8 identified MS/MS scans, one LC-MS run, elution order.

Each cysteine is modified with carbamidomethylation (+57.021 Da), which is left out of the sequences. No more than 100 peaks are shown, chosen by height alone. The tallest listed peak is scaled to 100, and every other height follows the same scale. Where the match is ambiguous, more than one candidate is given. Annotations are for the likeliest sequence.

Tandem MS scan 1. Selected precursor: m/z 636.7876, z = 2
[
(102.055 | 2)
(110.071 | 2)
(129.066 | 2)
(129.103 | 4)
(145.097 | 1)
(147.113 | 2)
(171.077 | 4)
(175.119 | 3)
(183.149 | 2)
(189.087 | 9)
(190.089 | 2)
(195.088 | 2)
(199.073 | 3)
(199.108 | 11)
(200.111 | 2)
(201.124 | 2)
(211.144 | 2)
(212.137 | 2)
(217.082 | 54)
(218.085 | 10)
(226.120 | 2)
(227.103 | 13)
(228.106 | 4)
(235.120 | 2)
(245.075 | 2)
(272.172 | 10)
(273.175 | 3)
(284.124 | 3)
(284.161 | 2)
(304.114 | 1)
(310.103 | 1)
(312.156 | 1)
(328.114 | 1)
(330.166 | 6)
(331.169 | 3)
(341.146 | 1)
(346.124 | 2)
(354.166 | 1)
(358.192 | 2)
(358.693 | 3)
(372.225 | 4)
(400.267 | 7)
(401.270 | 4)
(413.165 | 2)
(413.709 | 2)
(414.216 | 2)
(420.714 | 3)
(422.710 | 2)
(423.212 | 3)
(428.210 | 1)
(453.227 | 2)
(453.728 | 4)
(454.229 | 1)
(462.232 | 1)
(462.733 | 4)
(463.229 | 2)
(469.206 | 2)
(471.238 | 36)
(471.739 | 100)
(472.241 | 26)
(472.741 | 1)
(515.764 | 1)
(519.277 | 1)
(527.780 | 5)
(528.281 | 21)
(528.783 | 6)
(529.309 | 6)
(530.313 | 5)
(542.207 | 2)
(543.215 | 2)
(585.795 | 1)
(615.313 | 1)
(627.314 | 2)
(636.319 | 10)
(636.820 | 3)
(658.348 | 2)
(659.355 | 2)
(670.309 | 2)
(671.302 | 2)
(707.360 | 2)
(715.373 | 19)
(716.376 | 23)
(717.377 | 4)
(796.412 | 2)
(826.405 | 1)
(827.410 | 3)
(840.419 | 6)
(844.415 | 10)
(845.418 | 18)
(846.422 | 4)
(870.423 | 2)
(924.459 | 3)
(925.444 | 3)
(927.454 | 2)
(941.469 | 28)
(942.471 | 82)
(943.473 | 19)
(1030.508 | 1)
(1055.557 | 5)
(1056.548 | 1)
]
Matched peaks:
mz,ion
217.082,b2
218.085,b2 iso1
189.087,a2
840.419,y7
372.225,y3
129.103,y1-H2O
420.714,y7^2
199.073,b2-H2O
927.454,y8
102.055,a1
346.124,b3
147.113,y1
190.089,a2 iso1
328.114,b3-H2O
615.313,y5
Potential peptides:
  [+42.0106]-SSESPQDQPQK | 90%

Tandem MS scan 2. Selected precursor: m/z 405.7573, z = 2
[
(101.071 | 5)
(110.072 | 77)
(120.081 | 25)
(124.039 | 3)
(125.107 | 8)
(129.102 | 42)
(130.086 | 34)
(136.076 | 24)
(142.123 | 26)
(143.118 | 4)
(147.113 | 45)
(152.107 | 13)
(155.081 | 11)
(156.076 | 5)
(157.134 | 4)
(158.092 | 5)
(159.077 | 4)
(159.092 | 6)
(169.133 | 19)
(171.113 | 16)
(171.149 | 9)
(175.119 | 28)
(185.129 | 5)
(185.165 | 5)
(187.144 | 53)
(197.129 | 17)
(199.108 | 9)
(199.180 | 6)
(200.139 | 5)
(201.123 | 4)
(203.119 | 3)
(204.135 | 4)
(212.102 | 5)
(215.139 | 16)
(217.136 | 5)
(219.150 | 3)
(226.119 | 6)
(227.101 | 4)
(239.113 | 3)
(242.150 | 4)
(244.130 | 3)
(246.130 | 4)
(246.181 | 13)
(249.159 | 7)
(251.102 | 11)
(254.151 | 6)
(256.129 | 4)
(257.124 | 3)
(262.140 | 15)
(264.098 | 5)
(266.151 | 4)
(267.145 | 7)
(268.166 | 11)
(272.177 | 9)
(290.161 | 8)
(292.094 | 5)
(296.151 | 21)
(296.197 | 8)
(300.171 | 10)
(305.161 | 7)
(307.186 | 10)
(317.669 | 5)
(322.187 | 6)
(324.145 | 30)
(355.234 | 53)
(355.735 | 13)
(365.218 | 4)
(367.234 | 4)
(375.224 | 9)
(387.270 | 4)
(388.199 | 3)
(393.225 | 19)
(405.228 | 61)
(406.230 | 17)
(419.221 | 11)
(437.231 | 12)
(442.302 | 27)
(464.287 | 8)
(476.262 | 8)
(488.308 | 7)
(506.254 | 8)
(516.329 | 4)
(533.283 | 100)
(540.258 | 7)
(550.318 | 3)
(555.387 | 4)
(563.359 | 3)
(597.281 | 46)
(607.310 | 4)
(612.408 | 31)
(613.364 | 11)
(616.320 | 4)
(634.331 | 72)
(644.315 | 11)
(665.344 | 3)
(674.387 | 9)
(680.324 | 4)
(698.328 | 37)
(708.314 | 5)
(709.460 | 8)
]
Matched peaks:
mz,ion
355.234,y7^2
147.113,y1
129.102,y1-H2O
130.086,y1-NH3
612.408,y6
442.302,y4
171.113,a2
355.735,y7^2 iso1
246.181,y2
199.108,b2
709.460,y7
555.387,y5
256.129,b3
Potential peptides:
  TPGLPVVK | 99%

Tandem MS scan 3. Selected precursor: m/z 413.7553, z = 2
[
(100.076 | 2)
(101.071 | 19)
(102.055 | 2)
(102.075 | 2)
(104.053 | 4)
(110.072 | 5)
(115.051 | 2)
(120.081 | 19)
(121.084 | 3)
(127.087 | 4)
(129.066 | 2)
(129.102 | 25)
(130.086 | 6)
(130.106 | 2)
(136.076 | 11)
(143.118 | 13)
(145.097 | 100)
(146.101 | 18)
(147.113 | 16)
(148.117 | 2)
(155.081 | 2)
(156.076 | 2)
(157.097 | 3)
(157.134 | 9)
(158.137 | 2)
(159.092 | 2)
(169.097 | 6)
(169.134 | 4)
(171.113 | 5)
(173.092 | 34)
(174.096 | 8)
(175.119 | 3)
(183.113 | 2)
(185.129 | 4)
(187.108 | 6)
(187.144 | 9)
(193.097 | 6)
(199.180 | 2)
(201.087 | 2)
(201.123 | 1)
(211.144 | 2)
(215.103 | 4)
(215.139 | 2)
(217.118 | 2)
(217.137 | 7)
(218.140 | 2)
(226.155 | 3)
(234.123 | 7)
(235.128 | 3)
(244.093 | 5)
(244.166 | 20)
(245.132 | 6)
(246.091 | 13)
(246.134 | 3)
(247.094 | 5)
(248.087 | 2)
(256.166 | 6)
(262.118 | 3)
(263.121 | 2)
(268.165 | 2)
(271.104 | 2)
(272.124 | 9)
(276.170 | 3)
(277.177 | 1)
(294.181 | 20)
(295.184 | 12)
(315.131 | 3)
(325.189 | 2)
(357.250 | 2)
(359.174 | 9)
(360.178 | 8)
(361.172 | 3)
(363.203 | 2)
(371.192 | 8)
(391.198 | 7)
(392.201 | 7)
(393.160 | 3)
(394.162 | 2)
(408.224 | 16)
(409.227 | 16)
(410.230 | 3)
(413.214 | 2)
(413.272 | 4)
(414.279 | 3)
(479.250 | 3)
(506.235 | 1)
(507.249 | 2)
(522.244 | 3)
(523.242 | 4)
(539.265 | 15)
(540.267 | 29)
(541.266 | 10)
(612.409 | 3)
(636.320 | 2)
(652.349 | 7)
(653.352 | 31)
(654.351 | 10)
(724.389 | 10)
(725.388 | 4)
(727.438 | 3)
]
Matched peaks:
mz,ion
129.102,y1-H2O
244.166,y2
147.113,y1
272.124,b3
371.192,b4
130.086,y1-NH3
187.108,a2
215.103,b2
727.438,y7
226.155,y2-H2O
612.409,y6
357.250,y3
130.106,y1-H2O iso1
148.117,y1 iso1
Potential peptides:
  VDGVVIPK | 90%

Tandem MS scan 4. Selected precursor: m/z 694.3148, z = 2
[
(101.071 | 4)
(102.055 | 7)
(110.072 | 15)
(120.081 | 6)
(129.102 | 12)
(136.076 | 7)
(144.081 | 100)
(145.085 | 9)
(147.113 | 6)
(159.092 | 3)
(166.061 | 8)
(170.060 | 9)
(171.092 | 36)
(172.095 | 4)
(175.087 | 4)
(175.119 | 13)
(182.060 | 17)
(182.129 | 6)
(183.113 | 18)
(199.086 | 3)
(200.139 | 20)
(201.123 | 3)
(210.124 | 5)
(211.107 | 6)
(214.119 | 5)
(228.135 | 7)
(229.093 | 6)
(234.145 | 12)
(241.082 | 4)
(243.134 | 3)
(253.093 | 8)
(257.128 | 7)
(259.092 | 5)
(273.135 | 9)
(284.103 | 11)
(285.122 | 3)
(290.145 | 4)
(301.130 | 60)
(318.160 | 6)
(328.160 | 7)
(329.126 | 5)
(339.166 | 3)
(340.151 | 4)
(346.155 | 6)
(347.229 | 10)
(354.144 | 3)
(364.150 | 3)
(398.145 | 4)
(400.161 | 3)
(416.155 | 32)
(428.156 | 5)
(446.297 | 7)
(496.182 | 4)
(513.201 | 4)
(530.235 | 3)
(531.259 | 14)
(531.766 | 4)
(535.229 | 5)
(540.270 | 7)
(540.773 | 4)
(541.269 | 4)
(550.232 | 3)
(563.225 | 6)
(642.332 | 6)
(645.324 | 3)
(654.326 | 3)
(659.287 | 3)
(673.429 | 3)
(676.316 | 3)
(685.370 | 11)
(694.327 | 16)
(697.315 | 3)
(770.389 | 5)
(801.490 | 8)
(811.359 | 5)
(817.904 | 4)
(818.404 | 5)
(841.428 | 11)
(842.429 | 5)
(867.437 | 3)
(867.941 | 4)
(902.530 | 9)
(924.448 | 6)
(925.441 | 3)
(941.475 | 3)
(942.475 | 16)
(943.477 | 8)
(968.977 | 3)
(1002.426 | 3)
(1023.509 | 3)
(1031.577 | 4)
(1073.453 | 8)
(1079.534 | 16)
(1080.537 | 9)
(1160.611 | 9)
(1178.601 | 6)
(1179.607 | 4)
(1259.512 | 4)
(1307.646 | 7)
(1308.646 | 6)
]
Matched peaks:
mz,ion
175.119,y1
1073.453,y9
136.076,imm Y
102.055,imm E
120.081,imm F
290.145,y2
1259.512,y10
1002.426,y8
159.092,imm W
Potential peptides:
  KWAYETFGDDR | 90%
Probable second peptide in the scan: QVEETGANIVLSK, 2+, precursor 694.38. Ions: y1 147.113, b2 228.135, y2 234.145, y3 347.229, y4 446.297, y9 902.530, y10 1031.577, y11 1160.611

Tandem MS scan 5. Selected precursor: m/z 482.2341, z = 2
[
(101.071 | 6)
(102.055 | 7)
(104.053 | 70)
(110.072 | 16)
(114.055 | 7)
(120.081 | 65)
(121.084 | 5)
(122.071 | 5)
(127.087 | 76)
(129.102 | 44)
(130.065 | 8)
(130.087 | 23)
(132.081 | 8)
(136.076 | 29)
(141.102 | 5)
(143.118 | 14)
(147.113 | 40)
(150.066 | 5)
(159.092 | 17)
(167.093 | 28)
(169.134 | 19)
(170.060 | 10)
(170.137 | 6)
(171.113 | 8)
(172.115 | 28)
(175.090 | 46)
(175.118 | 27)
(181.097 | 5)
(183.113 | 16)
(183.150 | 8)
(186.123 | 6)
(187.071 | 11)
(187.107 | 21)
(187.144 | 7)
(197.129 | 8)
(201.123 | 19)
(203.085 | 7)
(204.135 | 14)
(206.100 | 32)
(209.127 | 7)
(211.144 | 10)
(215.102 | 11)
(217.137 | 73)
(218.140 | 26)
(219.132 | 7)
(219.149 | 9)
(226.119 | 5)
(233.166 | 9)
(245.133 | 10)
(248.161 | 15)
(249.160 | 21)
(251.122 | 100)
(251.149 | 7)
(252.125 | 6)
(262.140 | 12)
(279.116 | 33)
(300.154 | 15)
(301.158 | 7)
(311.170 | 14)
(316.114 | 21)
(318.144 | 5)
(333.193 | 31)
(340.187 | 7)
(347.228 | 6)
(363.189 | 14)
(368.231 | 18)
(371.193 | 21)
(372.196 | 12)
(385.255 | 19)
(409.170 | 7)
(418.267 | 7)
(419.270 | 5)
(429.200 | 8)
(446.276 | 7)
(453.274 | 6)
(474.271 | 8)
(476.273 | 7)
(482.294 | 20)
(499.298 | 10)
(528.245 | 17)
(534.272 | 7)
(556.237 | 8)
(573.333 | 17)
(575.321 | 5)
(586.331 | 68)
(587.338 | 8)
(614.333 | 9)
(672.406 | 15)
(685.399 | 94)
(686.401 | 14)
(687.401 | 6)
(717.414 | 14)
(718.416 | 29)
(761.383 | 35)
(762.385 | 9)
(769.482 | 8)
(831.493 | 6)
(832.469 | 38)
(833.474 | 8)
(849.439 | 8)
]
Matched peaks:
mz,ion
104.053,imm M
175.090,a2
129.102,y1-H2O
147.113,y1
761.383,y6
333.193,y2
130.087,y1-NH3
159.092,imm W
762.385,y6 iso1
446.276,y3
102.055,imm E
203.085,b2
575.321,y4
Potential peptides:
  AMGEEIWK | 98%

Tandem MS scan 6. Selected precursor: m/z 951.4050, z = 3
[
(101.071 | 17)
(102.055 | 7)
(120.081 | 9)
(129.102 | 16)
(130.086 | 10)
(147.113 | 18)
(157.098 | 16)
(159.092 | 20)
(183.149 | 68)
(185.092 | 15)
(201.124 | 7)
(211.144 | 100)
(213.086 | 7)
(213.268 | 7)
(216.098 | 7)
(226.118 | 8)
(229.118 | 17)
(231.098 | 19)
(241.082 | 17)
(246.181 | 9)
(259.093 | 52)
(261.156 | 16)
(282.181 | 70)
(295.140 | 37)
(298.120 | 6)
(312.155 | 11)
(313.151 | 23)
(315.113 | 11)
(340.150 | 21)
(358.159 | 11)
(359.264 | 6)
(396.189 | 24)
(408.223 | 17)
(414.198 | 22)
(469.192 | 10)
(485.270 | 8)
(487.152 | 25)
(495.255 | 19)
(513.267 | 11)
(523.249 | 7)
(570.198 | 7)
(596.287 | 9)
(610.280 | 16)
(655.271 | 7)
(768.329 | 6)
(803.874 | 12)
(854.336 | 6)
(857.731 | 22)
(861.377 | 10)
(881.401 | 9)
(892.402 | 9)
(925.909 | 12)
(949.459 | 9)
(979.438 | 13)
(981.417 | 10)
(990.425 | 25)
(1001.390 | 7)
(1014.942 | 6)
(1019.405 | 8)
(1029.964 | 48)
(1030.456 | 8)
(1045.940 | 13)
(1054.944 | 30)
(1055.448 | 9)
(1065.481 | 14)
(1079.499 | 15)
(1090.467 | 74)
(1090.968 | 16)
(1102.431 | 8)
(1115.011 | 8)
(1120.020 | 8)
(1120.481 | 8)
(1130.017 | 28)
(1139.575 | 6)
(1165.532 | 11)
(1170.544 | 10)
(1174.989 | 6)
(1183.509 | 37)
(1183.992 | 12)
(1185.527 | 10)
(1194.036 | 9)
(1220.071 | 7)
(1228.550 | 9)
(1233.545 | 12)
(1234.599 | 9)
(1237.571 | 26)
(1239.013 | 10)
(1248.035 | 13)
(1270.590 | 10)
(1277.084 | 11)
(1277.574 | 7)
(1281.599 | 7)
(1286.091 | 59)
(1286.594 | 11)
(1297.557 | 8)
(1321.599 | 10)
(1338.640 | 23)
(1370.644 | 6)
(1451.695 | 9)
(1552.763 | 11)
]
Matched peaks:
mz,ion
1090.467,y18^2
259.093,b2
1183.509,y19^2
1054.944,y17^2
990.425,y16^2
340.150,b3-H2O
159.092,imm W
231.098,a2
147.113,y1
241.082,b2-H2O
101.071,imm Q
408.223,y3
129.102,y1-H2O
1090.968,y18^2 iso1
610.280,y5
261.156,y2
1045.940,y17-H2O^2
1248.035,y20^2
803.874,y13^2
925.909,y15^2
358.159,b3
1239.013,y20-H2O^2
469.192,b4-H2O
861.377,y14^2
981.417,y16-H2O^2
130.086,y1-NH3
120.081,imm F
1234.599,y10
1055.448,y17^2 iso1
949.459,y8
1297.557,y21^2
102.055,a1
655.271,b5-H2O
523.249,y4
1174.989,y19-NH3^2
Potential peptides:
  EEVEWAEEEDEQDREPEISDFNK | 99%

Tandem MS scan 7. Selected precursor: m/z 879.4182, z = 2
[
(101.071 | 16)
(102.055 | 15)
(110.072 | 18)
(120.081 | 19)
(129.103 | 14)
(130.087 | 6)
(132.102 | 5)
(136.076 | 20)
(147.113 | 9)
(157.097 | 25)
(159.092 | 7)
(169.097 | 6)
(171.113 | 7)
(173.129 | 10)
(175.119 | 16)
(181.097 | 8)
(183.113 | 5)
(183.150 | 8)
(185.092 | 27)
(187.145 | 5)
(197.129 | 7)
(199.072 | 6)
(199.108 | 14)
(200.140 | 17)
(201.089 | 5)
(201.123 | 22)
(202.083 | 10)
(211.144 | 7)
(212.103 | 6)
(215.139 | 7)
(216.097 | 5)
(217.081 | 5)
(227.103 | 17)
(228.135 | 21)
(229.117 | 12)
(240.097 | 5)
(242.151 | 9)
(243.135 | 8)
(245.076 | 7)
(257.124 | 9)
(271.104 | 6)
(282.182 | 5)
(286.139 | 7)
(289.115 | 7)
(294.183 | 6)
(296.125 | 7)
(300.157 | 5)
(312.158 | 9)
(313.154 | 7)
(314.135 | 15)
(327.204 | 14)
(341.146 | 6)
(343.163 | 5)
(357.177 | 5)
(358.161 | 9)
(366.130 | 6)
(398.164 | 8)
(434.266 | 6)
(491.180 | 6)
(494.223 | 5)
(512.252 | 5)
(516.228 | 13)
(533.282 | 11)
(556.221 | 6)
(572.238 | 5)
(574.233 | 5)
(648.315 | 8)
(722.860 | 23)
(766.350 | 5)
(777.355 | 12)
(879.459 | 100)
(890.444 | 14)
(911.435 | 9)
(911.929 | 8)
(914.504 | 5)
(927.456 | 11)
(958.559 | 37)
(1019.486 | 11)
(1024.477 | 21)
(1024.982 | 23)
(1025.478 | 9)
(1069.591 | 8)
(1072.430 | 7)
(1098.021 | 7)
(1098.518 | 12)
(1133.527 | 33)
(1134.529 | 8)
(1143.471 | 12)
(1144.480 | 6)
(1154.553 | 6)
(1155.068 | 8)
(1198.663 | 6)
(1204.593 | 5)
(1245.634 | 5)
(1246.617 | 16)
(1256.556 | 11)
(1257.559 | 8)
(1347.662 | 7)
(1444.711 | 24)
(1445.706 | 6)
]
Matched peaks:
mz,ion
1133.527,y9
185.092,b2
157.097,a2
1444.711,y12
722.860,y12^2
101.071,imm Q
1246.617,y10
175.119,y1
102.055,imm E
314.135,b3
890.444,y7
777.355,y6
1019.486,y8
533.282,y4
358.161,internal-LED
1134.529,y9 iso1
648.315,y5
296.125,b3-H2O
1347.662,y11
286.139,a3
1445.706,y12 iso1
357.177,internal-INE
494.223,b5-H2O
Potential peptides:
  SPEPTINELEDQMVR | 99%

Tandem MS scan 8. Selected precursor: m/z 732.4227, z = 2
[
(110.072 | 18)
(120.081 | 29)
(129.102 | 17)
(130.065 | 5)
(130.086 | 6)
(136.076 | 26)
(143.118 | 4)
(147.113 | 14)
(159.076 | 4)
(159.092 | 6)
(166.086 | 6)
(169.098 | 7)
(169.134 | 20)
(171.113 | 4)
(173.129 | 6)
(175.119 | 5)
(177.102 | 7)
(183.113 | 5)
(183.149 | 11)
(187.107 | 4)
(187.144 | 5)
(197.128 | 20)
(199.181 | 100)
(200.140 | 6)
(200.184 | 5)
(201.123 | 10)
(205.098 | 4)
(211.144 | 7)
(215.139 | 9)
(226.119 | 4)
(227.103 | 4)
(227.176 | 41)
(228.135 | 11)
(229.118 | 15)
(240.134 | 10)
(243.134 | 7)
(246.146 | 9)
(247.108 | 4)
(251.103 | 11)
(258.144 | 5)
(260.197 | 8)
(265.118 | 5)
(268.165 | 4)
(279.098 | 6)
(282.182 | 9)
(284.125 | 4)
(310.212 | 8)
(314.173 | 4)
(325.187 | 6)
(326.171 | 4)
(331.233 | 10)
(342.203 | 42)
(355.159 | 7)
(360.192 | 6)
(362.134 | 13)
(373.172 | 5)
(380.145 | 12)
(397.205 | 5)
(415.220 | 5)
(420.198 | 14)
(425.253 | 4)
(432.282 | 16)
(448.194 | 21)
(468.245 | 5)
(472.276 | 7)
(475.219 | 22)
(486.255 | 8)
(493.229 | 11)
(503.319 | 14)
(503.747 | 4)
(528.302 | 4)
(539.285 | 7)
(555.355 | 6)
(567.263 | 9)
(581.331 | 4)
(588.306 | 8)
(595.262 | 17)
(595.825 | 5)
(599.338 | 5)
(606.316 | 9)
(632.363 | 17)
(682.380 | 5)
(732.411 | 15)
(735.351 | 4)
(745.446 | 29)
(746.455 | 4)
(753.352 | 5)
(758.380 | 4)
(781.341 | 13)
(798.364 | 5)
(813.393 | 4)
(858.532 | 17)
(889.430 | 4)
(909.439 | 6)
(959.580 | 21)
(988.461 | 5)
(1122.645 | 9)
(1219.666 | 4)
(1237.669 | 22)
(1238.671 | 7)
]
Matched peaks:
mz,ion
199.181,a2
342.203,b3
227.176,b2
745.446,y7
136.076,imm Y
1237.669,y11
959.580,y9
858.532,y8
129.102,y1-H2O
632.363,y6
432.282,y4
503.319,y5
147.113,y1
362.134,internal-DYT-H2O
380.145,internal-DYT
493.229,internal-LDYT
331.233,y3
1122.645,y10
606.316,b5
588.306,b5-H2O
260.197,y2
1238.671,y11 iso1
130.086,y1-NH3
200.184,a2 iso1
415.220,internal-IEAT
373.172,internal-EATA
1219.666,y11-H2O
314.173,internal-IEA
746.455,y7 iso1
Potential peptides:
  ILDYTIIEATAIK | 99%

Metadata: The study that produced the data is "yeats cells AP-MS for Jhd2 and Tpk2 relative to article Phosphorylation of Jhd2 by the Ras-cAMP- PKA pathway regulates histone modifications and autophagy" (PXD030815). The sample analysed here came from Saccharomyces cerevisiae. The study asks how glucose availability, via the Ras-cAMP-PKA pathway, regulates histone H3K4 trimethylation through phosphorylation of the demethylase Jhd2 by the PKA subunit Tpk2. Affinity purification-mass spectrometry of tagged Jhd2 and Tpk2 from yeast was used to find interacting proteins and to map Jhd2 phosphorylation sites (S321, S340). Experimental condition: material: affinity-purified protein complexes from cell lysate; medium: YPD rich medium; time: grown to OD600 1.0; extract: anti-FLAG or IgG bead affinity purification, on-bead trypsin digest. The proteins had been digested by trypsin. These are HCD spectra acquired on Q Exactive HF.